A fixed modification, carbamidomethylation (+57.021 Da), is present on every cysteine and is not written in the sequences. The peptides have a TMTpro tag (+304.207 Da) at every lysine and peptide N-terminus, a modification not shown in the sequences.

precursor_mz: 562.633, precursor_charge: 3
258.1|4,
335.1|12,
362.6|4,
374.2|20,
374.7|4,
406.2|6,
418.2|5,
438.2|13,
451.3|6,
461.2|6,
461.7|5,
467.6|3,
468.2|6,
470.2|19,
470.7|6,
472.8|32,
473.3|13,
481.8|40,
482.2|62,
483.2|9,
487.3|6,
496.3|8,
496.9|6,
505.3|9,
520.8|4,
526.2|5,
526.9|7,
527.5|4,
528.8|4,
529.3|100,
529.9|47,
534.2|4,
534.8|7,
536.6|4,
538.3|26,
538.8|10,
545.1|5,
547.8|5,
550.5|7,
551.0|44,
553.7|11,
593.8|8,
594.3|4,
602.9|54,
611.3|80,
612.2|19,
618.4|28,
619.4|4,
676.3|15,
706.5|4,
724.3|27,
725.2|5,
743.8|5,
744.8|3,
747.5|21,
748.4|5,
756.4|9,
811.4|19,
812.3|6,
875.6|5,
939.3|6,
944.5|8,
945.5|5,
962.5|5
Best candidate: LSLEQSLEFCR (0.99)
Modified residues: only the fixed ones; Molecular formula: C67[13C]7H121N17[15N]2O23S; Theoretical neutral mass: 1684.8779 Da; Bonds covered: 10 of 10; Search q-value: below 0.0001
Matched peaks:
  335.1 y2
  406.2 y6^2
  418.2 b1
  438.2 b5^2
  470.2 y7^2
  472.8 b6-18^2
  481.8 b6^2
  482.2 y3
  483.2 y3 isotope
  505.3 b2
  529.3 b7-18^2
  534.8 y8^2
  538.3 b7^2
  602.9 b8^2
  611.3 y4
  612.2 y4 isotope
  618.4 b3
  619.4 b3 isotope
  676.3 b9^2
  724.3 y5
  725.2 y5 isotope
  747.5 b4
  748.4 b4 isotope
  756.4 b10^2
  811.4 y6
  812.3 y6 isotope
  875.6 b5
  944.5 b6-18
  962.5 b6

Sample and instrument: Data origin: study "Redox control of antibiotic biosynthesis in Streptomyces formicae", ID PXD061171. Material from Streptomyces formicae was analysed. Sample conditions: material: whole-cell biomass; medium: SFM agar; time: 5 days growth. The peptides come from proteins digested with trypsin. Instrument: Orbitrap Eclipse (fragmentation by CID). Fragments were measured at unit resolution, so match them within 0.5 m/z.